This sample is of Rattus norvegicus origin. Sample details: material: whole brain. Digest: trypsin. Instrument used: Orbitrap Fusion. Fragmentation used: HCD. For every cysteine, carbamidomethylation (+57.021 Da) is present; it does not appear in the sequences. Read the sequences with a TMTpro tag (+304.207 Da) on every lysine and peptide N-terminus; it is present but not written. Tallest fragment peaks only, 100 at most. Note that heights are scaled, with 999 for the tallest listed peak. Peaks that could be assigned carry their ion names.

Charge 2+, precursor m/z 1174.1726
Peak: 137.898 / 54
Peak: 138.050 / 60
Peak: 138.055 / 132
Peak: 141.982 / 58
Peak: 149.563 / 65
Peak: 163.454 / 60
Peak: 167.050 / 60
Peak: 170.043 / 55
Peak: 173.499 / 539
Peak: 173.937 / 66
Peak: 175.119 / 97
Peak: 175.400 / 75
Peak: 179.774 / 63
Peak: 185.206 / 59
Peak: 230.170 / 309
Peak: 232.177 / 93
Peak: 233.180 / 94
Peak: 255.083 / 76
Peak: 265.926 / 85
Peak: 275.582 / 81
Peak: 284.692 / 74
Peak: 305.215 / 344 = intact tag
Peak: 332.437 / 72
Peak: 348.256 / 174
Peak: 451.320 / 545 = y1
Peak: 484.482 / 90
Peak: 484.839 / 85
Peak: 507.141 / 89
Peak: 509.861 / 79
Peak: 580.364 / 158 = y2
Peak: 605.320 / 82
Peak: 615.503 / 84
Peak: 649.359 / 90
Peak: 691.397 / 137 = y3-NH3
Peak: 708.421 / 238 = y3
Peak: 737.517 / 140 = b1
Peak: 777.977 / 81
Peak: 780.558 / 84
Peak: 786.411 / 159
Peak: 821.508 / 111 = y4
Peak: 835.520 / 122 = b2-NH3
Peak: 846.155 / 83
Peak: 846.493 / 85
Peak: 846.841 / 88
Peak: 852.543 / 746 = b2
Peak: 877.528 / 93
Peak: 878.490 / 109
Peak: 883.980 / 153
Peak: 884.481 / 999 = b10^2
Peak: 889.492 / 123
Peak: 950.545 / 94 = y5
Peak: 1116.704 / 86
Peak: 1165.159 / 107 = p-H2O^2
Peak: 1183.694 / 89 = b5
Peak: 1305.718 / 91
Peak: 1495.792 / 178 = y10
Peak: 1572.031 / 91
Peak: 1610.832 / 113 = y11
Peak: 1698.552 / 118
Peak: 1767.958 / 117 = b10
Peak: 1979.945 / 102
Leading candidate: KDPYAVDEIQEK (confidence 99%)
Molecular formula: C87[13C]21H174N18[15N]6O32; Monoisotopic mass: 2346.3253 Da; Mass error: +2.3 ppm; Share of listed intensity explained: 48%; Bonds covered: 8 of 11; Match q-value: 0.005; Residues whose order the peaks leave open: P3-A5, V6-D7